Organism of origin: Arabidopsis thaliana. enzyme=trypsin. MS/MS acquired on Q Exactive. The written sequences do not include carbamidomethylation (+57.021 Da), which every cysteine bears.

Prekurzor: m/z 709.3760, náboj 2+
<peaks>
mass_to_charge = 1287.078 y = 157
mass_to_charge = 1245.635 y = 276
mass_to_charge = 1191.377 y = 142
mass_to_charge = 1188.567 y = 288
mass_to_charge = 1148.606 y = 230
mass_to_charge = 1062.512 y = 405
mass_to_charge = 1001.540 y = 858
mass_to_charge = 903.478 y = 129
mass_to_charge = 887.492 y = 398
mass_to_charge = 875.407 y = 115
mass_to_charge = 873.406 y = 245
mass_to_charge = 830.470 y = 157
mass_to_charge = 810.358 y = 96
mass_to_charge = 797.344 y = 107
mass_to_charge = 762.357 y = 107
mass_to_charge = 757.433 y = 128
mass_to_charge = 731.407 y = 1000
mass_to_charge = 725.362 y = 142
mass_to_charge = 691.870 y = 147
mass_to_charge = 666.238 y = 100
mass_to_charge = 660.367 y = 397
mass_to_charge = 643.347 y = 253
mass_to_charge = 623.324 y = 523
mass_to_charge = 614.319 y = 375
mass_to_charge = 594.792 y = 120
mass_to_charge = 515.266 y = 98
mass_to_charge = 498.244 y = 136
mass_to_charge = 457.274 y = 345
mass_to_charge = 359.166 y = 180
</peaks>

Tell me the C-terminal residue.
R = arginine.

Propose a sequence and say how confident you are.
ATPFNGVAPSTTVR
ID confidence: 0.99

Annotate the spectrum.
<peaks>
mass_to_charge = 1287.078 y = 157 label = none
mass_to_charge = 1245.635 y = 276 label = y12+
mass_to_charge = 1191.377 y = 142 label = none
mass_to_charge = 1188.567 y = 288 label = none
mass_to_charge = 1148.606 y = 230 label = y11+
mass_to_charge = 1062.512 y = 405 label = none
mass_to_charge = 1001.540 y = 858 label = y10+
mass_to_charge = 903.478 y = 129 label = none
mass_to_charge = 887.492 y = 398 label = y9+
mass_to_charge = 875.407 y = 115 label = none
mass_to_charge = 873.406 y = 245 label = none
mass_to_charge = 830.470 y = 157 label = y8+
mass_to_charge = 810.358 y = 96 label = none
mass_to_charge = 797.344 y = 107 label = none
mass_to_charge = 762.357 y = 107 label = none
mass_to_charge = 757.433 y = 128 label = none
mass_to_charge = 731.407 y = 1000 label = y7+
mass_to_charge = 725.362 y = 142 label = none
mass_to_charge = 691.870 y = 147 label = none
mass_to_charge = 666.238 y = 100 label = none
mass_to_charge = 660.367 y = 397 label = y6+
mass_to_charge = 643.347 y = 253 label = y6-NH3+
mass_to_charge = 623.324 y = 523 label = y12++
mass_to_charge = 614.319 y = 375 label = y12-H2O++
mass_to_charge = 594.792 y = 120 label = none
mass_to_charge = 515.266 y = 98 label = none
mass_to_charge = 498.244 y = 136 label = none
mass_to_charge = 457.274 y = 345 label = none
mass_to_charge = 359.166 y = 180 label = none
</peaks>

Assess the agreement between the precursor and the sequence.
Calc. m/z 709.3753, error +0.9 ppm.

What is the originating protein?
Nitrilase 1 (NIT1, P32961), residues 13 to 26 (shared; other genes: 2).

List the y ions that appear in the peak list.
y6, y7, y8, y9, y10, y11 and y12.

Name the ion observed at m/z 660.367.
The peak at m/z 660.367 is the ion y6+, which here means the last 6 residues (PSTTVR), charge 1+.